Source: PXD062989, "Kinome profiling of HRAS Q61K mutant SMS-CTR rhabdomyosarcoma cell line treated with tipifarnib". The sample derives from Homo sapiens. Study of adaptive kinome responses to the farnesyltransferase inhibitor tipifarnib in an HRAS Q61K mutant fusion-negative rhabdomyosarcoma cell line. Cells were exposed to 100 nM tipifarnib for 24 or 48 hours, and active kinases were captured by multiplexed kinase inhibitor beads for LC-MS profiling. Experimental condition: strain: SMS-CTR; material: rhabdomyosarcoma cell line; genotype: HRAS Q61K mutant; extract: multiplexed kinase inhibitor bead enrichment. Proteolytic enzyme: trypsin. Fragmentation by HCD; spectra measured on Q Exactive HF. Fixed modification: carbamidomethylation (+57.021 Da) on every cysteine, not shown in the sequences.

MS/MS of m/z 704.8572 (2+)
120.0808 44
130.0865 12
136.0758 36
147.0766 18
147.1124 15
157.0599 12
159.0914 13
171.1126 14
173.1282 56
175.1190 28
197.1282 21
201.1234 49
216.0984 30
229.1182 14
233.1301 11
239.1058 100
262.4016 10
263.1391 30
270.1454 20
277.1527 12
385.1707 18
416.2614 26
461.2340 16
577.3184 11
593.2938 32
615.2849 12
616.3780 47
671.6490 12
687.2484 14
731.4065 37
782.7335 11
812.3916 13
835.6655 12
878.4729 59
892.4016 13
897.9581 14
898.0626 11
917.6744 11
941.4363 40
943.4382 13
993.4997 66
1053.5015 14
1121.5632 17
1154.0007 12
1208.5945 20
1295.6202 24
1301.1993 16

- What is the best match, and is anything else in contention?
    LSSQDFDSLLQR (confidence 0.99)

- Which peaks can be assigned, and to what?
  imm. F at 120.0808, a2 at 173.1282, y1 at 175.1190, b2 at 201.1234, internal SQ at 216.0984, b3-H2O at 270.1454, y3 at 416.2614, y5 at 616.3780, y6 at 731.4065, y7 at 878.4729, y8 at 993.4997, y9 at 1121.5632, y10 at 1208.5945, y11 at 1295.6202

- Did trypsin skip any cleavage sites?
  None were missed.

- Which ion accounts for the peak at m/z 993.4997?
  m/z 993.4997 is assigned as y8, that is, the last 8 residues (DFDSLLQR), charge 1+.

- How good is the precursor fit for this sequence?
  Theoretical m/z 704.8570; mass error +0.3 ppm.

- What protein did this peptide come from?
  Mitochondrial ubiquitin ligase activator of NFKB 1 (MUL1, Q969V5), residues 221 to 232.